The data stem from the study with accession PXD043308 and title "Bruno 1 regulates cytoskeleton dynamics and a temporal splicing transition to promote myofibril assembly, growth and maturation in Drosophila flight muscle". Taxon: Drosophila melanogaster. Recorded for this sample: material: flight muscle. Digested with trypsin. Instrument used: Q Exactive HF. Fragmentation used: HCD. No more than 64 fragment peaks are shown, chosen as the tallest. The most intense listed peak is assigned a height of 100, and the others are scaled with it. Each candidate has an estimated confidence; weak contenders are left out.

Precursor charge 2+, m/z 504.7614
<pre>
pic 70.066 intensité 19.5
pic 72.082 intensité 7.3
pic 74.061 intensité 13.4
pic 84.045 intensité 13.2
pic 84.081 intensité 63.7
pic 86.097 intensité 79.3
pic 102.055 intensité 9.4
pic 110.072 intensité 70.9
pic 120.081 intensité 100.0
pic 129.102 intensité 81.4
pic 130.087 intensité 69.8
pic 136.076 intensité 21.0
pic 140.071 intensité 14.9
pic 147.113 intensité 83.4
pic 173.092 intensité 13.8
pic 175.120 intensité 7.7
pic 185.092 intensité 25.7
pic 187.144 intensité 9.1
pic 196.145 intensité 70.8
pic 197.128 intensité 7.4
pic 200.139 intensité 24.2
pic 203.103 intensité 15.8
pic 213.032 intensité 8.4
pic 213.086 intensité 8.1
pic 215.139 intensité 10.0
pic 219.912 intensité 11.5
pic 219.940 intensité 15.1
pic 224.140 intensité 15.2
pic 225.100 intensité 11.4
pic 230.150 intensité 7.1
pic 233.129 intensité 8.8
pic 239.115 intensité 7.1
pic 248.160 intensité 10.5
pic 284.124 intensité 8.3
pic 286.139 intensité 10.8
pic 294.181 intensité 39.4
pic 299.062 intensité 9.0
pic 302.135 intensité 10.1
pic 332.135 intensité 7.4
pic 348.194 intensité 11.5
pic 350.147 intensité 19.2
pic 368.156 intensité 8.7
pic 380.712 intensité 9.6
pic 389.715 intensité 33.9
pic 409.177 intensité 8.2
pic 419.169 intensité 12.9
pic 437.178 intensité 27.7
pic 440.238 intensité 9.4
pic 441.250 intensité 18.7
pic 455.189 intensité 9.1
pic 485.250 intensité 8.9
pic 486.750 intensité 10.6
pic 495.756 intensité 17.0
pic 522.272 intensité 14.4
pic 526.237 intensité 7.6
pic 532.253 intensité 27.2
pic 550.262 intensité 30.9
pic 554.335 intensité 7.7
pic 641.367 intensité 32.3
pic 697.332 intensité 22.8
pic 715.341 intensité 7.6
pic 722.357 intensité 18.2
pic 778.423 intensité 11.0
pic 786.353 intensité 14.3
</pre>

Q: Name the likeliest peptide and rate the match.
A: ETHSIFFK (confidence 0.99)

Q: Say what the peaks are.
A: 74.061 -> imm T | 84.045 -> imm E-H2O | 84.081 -> imm K-NH3 | 86.097 -> imm L/I | 102.055 -> a1 | 110.072 -> imm H | 120.081 -> imm F | 129.102 -> y1-H2O | 130.087 -> y1-NH3 | 147.113 -> y1 | 203.103 -> a2 | 213.086 -> b2-H2O | 225.100 -> internal-HS | 239.115 -> internal-TH | 294.181 -> y2 | 348.194 -> internal-SIF | 350.147 -> b3-H2O | 368.156 -> b3 | 380.712 -> y6-H2O(2+) | 389.715 -> y6(2+) | 437.178 -> b4-H2O | 440.238 -> y7(2+) | 441.250 -> y3 | 455.189 -> b4 | 485.250 -> internal-HSIF | 495.756 -> parent-H2O(2+) | 550.262 -> b5-H2O | 554.335 -> y4 | 641.367 -> y5 | 697.332 -> b6-H2O | 715.341 -> b6 | 778.423 -> y6

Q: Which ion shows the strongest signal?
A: m/z 120.081 corresponds to imm F, i.e. the immonium ion of phenylalanine.

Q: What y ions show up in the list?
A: y1, y2, y3, y4, y5, y6 and y7.

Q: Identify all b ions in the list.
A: b3, b4 and b6.

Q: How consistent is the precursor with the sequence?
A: Error in ppm: +0.6 (calculated m/z 504.7611).